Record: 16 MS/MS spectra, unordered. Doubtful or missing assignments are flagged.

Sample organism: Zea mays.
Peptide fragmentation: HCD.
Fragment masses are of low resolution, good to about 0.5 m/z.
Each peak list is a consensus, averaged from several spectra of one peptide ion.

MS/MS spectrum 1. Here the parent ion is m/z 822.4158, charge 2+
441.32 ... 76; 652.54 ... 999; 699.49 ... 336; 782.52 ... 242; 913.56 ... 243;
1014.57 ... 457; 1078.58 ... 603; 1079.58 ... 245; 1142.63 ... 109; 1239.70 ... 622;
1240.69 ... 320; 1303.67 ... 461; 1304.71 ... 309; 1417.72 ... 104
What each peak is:
| m/z | ion |
|---|---|
| 699.49 | y6 |
| 1078.58 | y9 +TMM[+15.9949] |
| 1303.67 | y11 +PQ |
| 652.54 | y11(2+) |
| 1417.72 | y12 +N |
| 1079.58 | y9 isotope |
| 1304.71 | y11 isotope |
ID: LINPQTMM[+15.9949]LGQEPR 60%; else LINPQTM[+15.9949]MLGQEPR 25%
Same sequence; the site is what is uncertain.

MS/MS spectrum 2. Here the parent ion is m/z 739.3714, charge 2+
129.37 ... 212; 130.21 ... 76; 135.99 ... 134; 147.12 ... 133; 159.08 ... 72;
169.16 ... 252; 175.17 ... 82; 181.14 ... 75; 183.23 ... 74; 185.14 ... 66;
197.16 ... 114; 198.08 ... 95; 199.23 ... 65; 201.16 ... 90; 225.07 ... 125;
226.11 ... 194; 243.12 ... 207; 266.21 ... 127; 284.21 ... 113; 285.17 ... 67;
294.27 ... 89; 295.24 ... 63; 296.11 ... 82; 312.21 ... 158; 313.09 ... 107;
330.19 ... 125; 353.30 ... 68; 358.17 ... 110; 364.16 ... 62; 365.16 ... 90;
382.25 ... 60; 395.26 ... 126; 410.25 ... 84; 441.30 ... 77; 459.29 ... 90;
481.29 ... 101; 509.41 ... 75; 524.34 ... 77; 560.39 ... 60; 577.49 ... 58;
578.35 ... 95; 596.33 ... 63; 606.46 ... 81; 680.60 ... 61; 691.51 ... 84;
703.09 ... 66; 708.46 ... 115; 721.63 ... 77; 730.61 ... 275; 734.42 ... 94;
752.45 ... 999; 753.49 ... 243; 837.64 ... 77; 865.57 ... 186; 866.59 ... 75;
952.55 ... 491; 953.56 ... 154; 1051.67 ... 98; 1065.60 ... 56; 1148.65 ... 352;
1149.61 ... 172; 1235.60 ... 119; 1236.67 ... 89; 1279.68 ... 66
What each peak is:
| m/z | ion |
|---|---|
| 147.12 | y1 +K |
| 294.27 | y2 +F |
| 395.26 | y3 +T |
| 524.34 | y4 +E |
| 752.45 | y6 +PM |
| 865.57 | y7 +L |
| 952.55 | y8 +S |
| 1051.67 | y9 +V |
| 1148.65 | y10 +P |
| 1235.60 | y11 +S |
| 243.12 | b2 +QN |
| 330.19 | b3 +S |
| 734.42 | y6-H2O |
| 225.07 | b2-H2O |
| 226.11 | b2-NH3 |
| 312.21 | b3-H2O |
| 410.25 | b4-NH3 |
| 509.41 | b5-NH3 |
| 596.33 | b6-NH3 |
| 708.46 | b7-H2O |
| 1065.60 | b10-H2O |
| 730.61 | p-H2O(2+) |
| 753.49 | y6 isotope |
| 866.59 | y7 isotope |
| 953.56 | y8 isotope |
| 1149.61 | y10 isotope |
| 1236.67 | y11 isotope |
ID: QNSPVSLPMETFK 99%
Residues whose order the peaks leave open: Q1-N2, P8-M9

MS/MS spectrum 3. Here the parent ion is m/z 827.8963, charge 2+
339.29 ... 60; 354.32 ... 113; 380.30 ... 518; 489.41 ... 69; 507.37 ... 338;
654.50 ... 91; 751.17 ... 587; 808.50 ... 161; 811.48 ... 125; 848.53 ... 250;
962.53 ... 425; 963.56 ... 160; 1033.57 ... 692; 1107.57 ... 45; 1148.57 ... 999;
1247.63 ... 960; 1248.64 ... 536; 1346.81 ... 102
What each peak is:
| m/z | ion |
|---|---|
| 962.53 | y9 |
| 1033.57 | y10 +A |
| 1148.57 | y11 +D |
| 1247.63 | y12 +V |
| 1346.81 | y13 +V |
| 751.17 | y15(2+) +PG |
| 507.37 | b6 |
| 808.50 | b9 +DAD |
| 489.41 | b6-H2O |
| 380.30 | a5 |
| 963.56 | y9 isotope |
| 1248.64 | y12 isotope |
ID: PGPGVVDADAGMDAVQR 90%
Residues whose order the peaks leave open: P1-G2, P3-G4, A10-R17

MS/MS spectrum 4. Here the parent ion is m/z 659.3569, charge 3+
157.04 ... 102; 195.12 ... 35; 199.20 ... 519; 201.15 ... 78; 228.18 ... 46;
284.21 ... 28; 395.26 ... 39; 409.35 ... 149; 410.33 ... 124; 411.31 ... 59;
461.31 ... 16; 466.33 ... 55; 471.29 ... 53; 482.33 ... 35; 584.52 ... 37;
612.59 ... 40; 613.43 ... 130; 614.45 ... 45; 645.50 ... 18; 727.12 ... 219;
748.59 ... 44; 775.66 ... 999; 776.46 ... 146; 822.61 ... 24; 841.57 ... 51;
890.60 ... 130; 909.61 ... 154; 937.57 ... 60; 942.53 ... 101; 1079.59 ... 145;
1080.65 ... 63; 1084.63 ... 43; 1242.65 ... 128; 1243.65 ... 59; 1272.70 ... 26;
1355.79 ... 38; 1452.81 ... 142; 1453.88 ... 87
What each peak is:
| m/z | ion |
|---|---|
| 466.33 | y4 |
| 613.43 | y5 +F |
| 841.57 | y7 +LD |
| 942.53 | y8 +T |
| 1079.59 | y9 +H |
| 1242.65 | y10 +Y |
| 1355.79 | y11 +I |
| 1452.81 | y12 +P |
| 727.12 | y12(2+) |
| 775.66 | y13(2+) +P |
| 409.35 | b4-H2O |
| 199.20 | a2 |
| 614.45 | y5 isotope |
| 1080.65 | y9 isotope |
| 1243.65 | y10 isotope |
| 1453.88 | y12 isotope |
ID: LLISPPIYHTLDFTSMK 99%
Residues whose order the peaks leave open: L1-S4, L11-D12, T14-K17

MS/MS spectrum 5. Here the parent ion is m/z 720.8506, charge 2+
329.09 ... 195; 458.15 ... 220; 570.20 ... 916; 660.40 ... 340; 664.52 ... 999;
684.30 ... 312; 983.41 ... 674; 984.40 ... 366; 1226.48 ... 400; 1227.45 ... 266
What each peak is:
| m/z | ion |
|---|---|
| 570.20 | y4 |
| 983.41 | y7 +YHI |
| 1226.48 | y9 +NE |
| 664.52 | y10(2+) +T |
| 329.09 | b3 +LTN |
| 458.15 | b4 +E |
| 984.40 | y7 isotope |
| 1227.45 | y9 isotope |
ID: LTNEYHIYMTR 99%
Residues whose order the peaks leave open: Y5-I7, Y8-R11

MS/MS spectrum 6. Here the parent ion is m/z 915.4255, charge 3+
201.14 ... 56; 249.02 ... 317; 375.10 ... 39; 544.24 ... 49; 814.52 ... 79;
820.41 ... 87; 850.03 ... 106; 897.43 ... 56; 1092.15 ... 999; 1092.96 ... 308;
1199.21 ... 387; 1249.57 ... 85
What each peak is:
| m/z | ion |
|---|---|
| 820.41 | y6 |
| 814.52 | y13(2+) |
| 850.03 | y14(2+) +A |
| 1092.15 | y18(2+) |
| 1199.21 | y20(2+) +LT |
| 249.02 | b2 +M[+15.9949]T |
| 544.24 | b5-H2O |
ID: M[+15.9949]TVLTPSYHAESYSPEDNRFDLR 90%
Residues whose order the peaks leave open: M1-T2, L4-T5, P6-H9, E11-D17, N18-R23

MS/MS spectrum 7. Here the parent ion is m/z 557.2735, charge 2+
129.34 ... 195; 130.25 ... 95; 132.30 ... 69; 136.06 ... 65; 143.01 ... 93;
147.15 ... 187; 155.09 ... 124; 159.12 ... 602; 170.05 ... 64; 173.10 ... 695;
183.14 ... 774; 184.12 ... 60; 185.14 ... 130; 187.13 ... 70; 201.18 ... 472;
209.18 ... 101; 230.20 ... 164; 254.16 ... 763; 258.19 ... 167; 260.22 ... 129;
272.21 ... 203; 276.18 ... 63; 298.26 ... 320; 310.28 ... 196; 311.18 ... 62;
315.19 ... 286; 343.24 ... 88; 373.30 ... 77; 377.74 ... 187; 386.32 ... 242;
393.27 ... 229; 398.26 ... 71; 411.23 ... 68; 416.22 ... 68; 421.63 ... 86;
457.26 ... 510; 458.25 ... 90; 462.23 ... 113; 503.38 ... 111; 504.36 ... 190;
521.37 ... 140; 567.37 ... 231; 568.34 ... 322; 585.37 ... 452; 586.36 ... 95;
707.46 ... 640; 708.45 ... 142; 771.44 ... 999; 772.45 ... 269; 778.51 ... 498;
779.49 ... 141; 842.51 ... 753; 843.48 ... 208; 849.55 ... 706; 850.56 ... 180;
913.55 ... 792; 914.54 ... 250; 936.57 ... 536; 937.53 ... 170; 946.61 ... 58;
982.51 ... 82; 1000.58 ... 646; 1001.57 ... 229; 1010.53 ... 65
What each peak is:
| m/z | ion |
|---|---|
| 147.15 | y1 +K |
| 310.28 | y2 +Y |
| 457.26 | y3 +M[+15.9949] |
| 585.37 | y4 +Q |
| 771.44 | y5 +W |
| 386.32 | y5(2+) |
| 842.51 | y6 +A |
| 913.55 | y7 +A |
| 1000.58 | y8 +S |
| 201.18 | b2 +LS |
| 272.21 | b3 +A |
| 343.24 | b4 +A |
| 567.37 | y4-H2O |
| 982.51 | y8-H2O |
| 183.14 | b2-H2O |
| 254.16 | b3-H2O |
| 173.10 | a2 |
| 136.06 | imm Y |
| 159.12 | imm W |
| 458.25 | y3 isotope |
| 586.36 | y4 isotope |
| 772.45 | y5 isotope |
| 843.48 | y6 isotope |
| 914.54 | y7 isotope |
| 1001.57 | y8 isotope |
ID: LSAAWQM[+15.9949]YK 99%
Residues whose order the peaks leave open: none

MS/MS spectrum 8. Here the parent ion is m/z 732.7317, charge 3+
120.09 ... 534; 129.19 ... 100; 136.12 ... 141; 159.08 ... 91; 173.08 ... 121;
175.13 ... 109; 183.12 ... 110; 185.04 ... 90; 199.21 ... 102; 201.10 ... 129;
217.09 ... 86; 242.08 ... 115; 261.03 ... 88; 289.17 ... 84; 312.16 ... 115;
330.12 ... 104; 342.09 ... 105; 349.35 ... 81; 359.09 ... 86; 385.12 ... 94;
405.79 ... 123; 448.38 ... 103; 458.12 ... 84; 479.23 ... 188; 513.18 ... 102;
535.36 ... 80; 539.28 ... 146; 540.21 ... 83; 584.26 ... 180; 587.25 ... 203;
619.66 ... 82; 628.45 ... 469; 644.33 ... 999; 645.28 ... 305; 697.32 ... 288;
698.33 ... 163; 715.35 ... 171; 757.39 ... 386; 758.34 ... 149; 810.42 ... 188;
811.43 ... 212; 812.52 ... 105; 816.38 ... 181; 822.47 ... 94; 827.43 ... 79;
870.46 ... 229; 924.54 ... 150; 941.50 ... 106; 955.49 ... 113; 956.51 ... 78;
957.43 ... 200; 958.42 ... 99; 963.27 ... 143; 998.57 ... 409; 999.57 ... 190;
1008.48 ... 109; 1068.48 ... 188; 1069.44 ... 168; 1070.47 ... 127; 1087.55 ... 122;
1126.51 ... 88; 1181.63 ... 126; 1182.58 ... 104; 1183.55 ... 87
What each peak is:
| m/z | ion |
|---|---|
| 175.13 | y1 +R |
| 587.25 | y5 |
| 644.33 | y6 +G |
| 757.39 | y7 +I |
| 870.46 | y8 +L |
| 941.50 | y9 +A |
| 998.57 | y10 +G |
| 1126.51 | y11 +Q |
| 185.04 | b2 +PS |
| 385.12 | b4 +AE |
| 513.18 | b5 +Q |
| 584.26 | b6 +A |
| 697.32 | b7 +L |
| 810.42 | b8 +L |
| 957.43 | b9 +M[+15.9949] |
| 628.45 | b12(2+) +LQG |
| 924.54 | y9-NH3 |
| 645.28 | y6 isotope |
| 698.33 | b7 isotope |
| 758.34 | y7 isotope |
| 958.42 | b9 isotope |
| 999.57 | y10 isotope |
ID: PSAEQALLM[+15.9949]LQGALIGAQNVR 99%
Residues whose order the peaks leave open: P1-S2, A3-E4, A17-V20

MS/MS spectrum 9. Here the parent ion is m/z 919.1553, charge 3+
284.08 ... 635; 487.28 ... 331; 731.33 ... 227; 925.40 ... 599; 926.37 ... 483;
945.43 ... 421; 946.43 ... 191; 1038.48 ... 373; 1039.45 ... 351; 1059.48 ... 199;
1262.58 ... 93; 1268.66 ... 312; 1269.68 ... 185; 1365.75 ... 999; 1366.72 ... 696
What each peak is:
| m/z | ion |
|---|---|
| 487.28 | y4 |
| 731.33 | y6 +ED |
| 945.43 | y8 +TI |
| 1268.66 | y11 +PIL |
| 1365.75 | y12 +P |
| 925.40 | y16(2+) |
| 1262.58 | b11 |
| 946.43 | y8 isotope |
| 1269.68 | y11 isotope |
| 1366.72 | y12 isotope |
ID: QAIIEYSTENLQPPILTIEDAIQR 90%
Residues whose order the peaks leave open: Q1-T8, E9-L11, P14-L16, T17-I18, E19-D20, A21-R24

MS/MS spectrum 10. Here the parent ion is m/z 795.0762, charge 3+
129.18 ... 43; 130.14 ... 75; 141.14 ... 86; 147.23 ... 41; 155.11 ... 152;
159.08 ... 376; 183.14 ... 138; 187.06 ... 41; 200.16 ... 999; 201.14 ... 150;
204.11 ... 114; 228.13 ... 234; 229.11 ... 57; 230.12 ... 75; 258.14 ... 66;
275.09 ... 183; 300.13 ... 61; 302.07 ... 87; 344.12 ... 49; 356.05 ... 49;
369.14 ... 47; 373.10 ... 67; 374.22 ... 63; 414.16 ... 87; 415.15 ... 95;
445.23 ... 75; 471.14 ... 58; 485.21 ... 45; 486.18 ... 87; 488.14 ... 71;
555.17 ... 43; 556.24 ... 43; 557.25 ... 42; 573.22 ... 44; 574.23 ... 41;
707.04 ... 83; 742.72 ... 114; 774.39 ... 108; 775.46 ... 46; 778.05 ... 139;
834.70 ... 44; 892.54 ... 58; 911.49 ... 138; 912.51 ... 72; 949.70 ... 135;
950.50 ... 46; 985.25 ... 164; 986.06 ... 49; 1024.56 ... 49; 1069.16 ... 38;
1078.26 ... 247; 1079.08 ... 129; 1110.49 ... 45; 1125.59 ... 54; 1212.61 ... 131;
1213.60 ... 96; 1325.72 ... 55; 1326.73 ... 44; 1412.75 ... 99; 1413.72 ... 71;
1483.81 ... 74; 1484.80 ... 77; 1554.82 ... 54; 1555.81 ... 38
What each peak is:
| m/z | ion |
|---|---|
| 204.11 | y2 +GK |
| 275.09 | y3 +A |
| 445.23 | y5 +AV |
| 344.12 | y7(2+) +LE |
| 774.39 | y8 +S |
| 911.49 | y9 +H |
| 1024.56 | y10 +L |
| 1125.59 | y11 +T |
| 1212.61 | y12 +S |
| 1325.72 | y13 +L |
| 1412.75 | y14 +S |
| 707.04 | y14(2+) |
| 1483.81 | y15 +A |
| 742.72 | y15(2+) |
| 1554.82 | y16 +A |
| 778.05 | y16(2+) |
| 834.70 | y17(2+) +L |
| 949.70 | y19(2+) +DD |
| 985.25 | y20(2+) +A |
| 1078.26 | y21(2+) +W |
| 229.11 | b2 +N[+0.9840]I |
| 415.15 | b3 +W |
| 486.18 | b4 +A |
| 130.14 | y1-NH3 |
| 187.06 | y2-NH3 |
| 258.14 | y3-NH3 |
| 1069.16 | y21-H2O(2+) |
| 573.22 | a5 |
| 159.08 | imm W |
| 775.46 | y8 isotope |
| 912.51 | y9 isotope |
| 1213.60 | y12 isotope |
| 1326.73 | y13 isotope |
| 1413.72 | y14 isotope |
| 1484.80 | y15 isotope |
| 1555.81 | y16 isotope |
ID: N[+0.9840]IWADDLAASLSTLHSLEAVAGK 99%
Residues whose order the peaks leave open: N1-I2, L17-E18, A19-V20, G22-K23

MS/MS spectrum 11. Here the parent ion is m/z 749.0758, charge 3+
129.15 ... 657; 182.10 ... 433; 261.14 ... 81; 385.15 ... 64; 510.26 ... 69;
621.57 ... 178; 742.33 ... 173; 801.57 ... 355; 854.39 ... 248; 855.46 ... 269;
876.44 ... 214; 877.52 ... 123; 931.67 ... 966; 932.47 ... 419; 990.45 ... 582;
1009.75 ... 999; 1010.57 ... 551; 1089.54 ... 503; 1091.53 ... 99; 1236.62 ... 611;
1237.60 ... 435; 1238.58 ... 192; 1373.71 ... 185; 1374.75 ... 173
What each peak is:
| m/z | ion |
|---|---|
| 876.44 | y7 |
| 990.45 | y8 +N |
| 1089.54 | y9 +V |
| 1236.62 | y10 +F |
| 1373.71 | y11 +H |
| 801.57 | y13(2+) +DL |
| 931.67 | y15(2+) +FL |
| 621.57 | y15(3+) |
| 1009.75 | y17(2+) +GV |
| 742.33 | b7-NH3 |
| 854.39 | b8-H2O |
| 855.46 | b8-NH3 |
| 877.52 | y7 isotope |
| 1237.60 | y10 isotope |
| 1374.75 | y11 isotope |
ID: QVGVFLDLHFVNKPEVFTR 90%
Residues whose order the peaks leave open: Q1-V2, G3-V4, F5-L6, D7-L8, K13-R19

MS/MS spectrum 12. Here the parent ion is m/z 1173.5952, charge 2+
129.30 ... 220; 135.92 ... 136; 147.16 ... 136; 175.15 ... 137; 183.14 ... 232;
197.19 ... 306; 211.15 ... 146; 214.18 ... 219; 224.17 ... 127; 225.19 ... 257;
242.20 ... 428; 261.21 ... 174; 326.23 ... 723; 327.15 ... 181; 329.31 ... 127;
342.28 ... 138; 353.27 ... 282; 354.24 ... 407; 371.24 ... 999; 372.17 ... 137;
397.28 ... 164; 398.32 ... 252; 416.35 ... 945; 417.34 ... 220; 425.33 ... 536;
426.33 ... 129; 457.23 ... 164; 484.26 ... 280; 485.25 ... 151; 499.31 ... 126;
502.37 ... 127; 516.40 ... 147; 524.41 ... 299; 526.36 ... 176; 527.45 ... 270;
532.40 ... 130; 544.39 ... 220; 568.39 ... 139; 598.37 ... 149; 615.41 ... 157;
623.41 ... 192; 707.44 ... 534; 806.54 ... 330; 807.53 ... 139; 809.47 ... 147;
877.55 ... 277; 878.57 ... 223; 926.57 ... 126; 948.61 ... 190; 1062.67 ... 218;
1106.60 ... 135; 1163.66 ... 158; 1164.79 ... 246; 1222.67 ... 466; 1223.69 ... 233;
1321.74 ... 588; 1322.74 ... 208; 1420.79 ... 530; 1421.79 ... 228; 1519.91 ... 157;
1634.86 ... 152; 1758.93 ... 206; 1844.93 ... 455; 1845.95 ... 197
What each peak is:
| m/z | ion |
|---|---|
| 147.16 | y1 +K |
| 416.35 | y4 +PTA |
| 544.39 | y5 +Q |
| 707.44 | y6 +Y |
| 806.54 | y7 +V |
| 877.55 | y8 +A |
| 948.61 | y9 +A |
| 1062.67 | y10 +N |
| 1222.67 | y11 +C[+57.0215] |
| 1321.74 | y12 +V |
| 1420.79 | y13 +V |
| 1519.91 | y14 +V |
| 1634.86 | y15 +D |
| 1844.93 | y17 +PI |
| 242.20 | b2 +QL |
| 371.24 | b3 +E |
| 502.37 | b4 +M |
| 926.57 | b8 |
| 398.32 | y4-H2O |
| 526.36 | y5-H2O |
| 224.17 | b2-H2O |
| 225.19 | b2-NH3 |
| 353.27 | b3-H2O |
| 354.24 | b3-NH3 |
| 484.26 | b4-H2O |
| 809.47 | b7-H2O |
| 1106.60 | b10-H2O |
| 214.18 | a2 |
| 1164.79 | p-H2O(2+) |
| 372.17 | b3 isotope |
| 417.34 | y4 isotope |
| 807.53 | y7 isotope |
| 1223.69 | y11 isotope |
| 1322.74 | y12 isotope |
| 1421.79 | y13 isotope |
| 1845.95 | y17 isotope |
ID: QLEMPIDVVVC[+57.0215]NAAVYQPTAK 99%
Residues whose order the peaks leave open: Q1-L2, P5-I6, P18-A20

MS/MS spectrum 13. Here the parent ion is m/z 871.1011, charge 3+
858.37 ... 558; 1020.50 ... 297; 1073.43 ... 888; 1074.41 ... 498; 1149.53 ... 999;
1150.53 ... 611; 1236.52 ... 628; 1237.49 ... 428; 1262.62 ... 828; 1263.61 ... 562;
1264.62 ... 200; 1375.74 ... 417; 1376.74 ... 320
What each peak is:
| m/z | ion |
|---|---|
| 858.37 | y7 |
| 1073.43 | y9 +SQ |
| 1236.52 | y10 +Y |
| 1020.50 | b9 |
| 1149.53 | b10 +E |
| 1262.62 | b11 +L |
| 1375.74 | b12 +L |
| 1074.41 | y9 isotope |
| 1150.53 | b10 isotope |
| 1237.49 | y10 isotope |
| 1263.61 | b11 isotope |
| 1376.74 | b12 isotope |
ID: LTSLHPEIEELLYSQTENTEHK 90%
Residues whose order the peaks leave open: L1-E9, S14-Q15, T16-K22

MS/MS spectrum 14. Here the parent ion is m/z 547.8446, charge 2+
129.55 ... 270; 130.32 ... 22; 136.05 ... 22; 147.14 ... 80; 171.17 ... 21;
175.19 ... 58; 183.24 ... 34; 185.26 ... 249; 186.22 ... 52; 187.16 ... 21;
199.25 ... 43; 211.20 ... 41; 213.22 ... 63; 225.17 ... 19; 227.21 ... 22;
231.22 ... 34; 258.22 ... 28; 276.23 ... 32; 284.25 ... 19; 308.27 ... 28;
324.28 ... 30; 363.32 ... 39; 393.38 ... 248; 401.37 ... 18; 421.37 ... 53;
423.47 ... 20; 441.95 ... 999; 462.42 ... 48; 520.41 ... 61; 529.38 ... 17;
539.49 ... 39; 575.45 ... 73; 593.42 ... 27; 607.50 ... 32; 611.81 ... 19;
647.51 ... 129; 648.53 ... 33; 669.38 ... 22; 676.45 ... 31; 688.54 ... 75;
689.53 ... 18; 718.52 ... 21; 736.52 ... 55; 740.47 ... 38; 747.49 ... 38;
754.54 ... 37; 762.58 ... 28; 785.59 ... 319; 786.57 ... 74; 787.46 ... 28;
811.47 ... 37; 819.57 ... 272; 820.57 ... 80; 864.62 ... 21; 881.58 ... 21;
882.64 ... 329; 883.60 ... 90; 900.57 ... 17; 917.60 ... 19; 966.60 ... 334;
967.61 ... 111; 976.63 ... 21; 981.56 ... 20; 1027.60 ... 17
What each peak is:
| m/z | ion |
|---|---|
| 147.14 | y1 +K |
| 276.23 | y2 +E |
| 363.32 | y3 +S |
| 462.42 | y4 +V |
| 575.45 | y5 +I |
| 688.54 | y6 +L |
| 785.59 | y7 +P |
| 393.38 | y7(2+) |
| 882.64 | y8 +P |
| 441.95 | y8(2+) |
| 213.22 | b2 +LV |
| 520.41 | b5 +PPL |
| 819.57 | b8 +IVS |
| 258.22 | y2-H2O |
| 864.62 | y8-H2O |
| 185.26 | a2 |
| 689.53 | y6 isotope |
| 786.57 | y7 isotope |
| 820.57 | b8 isotope |
| 883.60 | y8 isotope |
ID: LVPPLIVSEK 99%
Residues whose order the peaks leave open: L1-V2

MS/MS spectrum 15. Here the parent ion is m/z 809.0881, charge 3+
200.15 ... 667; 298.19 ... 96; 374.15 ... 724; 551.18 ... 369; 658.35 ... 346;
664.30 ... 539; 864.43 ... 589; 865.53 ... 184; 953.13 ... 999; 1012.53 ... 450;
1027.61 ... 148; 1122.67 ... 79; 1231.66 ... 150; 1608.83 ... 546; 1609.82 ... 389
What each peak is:
| m/z | ion |
|---|---|
| 551.18 | y5 |
| 664.30 | y6 +L |
| 864.43 | y8 +SL |
| 1608.83 | y16 |
| 953.13 | y19(2+) +PAK |
| 374.15 | b3 +LFL |
| 865.53 | y8 isotope |
| 1609.82 | y16 isotope |
ID: LFLFPAKPESSSSLGSLLDDSSK 90%
Residues whose order the peaks leave open: L1-L3, P5-K7, P8-G15, S16-L17, D19-K23

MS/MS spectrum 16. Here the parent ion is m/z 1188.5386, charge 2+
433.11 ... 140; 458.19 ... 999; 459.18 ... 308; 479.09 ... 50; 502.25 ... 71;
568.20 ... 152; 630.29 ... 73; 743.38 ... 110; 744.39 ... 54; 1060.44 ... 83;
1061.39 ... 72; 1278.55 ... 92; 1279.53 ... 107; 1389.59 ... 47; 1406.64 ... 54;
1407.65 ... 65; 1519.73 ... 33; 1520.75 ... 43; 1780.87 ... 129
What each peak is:
| m/z | ion |
|---|---|
| 458.19 | y4 |
| 630.29 | y6 +GD |
| 743.38 | y7 +I |
| 1060.44 | y10 +SDD |
| 1278.55 | y12 +FA |
| 1407.65 | y13 +Q[+0.9840] |
| 1520.75 | y14 +L |
| 1780.87 | y16 +PY |
| 433.11 | b4 |
| 1389.59 | y13-H2O |
| 568.20 | a5 |
| 459.18 | y4 isotope |
| 744.39 | y7 isotope |
ID: M[+15.9949]VEGYPYLQ[+0.9840]FASDDIGDPSVR 90%
Residues whose order the peaks leave open: M1-G4, P6-Y7, F10-A11, S12-D14, G16-D17, P18-R21